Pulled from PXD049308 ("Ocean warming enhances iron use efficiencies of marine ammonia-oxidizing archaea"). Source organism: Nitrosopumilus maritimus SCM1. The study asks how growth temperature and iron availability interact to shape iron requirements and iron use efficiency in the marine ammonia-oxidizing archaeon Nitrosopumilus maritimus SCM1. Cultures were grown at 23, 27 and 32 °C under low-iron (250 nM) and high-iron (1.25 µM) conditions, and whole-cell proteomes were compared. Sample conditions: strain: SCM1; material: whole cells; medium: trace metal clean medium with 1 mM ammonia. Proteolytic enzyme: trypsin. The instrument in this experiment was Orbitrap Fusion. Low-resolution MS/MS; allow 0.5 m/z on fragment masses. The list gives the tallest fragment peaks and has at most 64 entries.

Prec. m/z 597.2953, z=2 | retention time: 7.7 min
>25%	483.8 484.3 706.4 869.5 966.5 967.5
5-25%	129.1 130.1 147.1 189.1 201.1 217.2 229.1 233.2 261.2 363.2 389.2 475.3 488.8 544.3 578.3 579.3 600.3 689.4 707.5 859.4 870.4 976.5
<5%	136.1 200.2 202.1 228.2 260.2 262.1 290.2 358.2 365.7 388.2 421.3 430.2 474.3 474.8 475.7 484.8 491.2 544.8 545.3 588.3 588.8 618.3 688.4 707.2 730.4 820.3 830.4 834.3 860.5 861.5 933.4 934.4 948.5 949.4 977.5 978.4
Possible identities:
* GGIPYQSQSEK (secure)
PTMs: none
Elemental formula: C51H80N14O19
Theoretical neutral mass: 1192.5724 Da
Precursor mass error: +3.0 ppm
Share of listed intensity explained: 55%
Taxon: Nitrosopumilus maritimus
Measured neutral mass: 1192.576 Da
Residues whose order the peaks leave open: G1-I3, S9-E10
Peak labels: 129.1 y1-H2O | 136.1 imm. Y | 147.1 y1 | 200.2 a3 | 228.2 b3 | 363.2 y3 | 474.3 y4-NH3 | 483.8 y8++ | 491.2 y4 | 578.3 y5 | 579.3 y5 M+1 | 688.4 y6-H2O | 689.4 y6-NH3 | 706.4 y6 | 869.5 y7 | 870.4 y7 M+1 | 948.5 y8-H2O | 966.5 y8 | 967.5 y8 M+1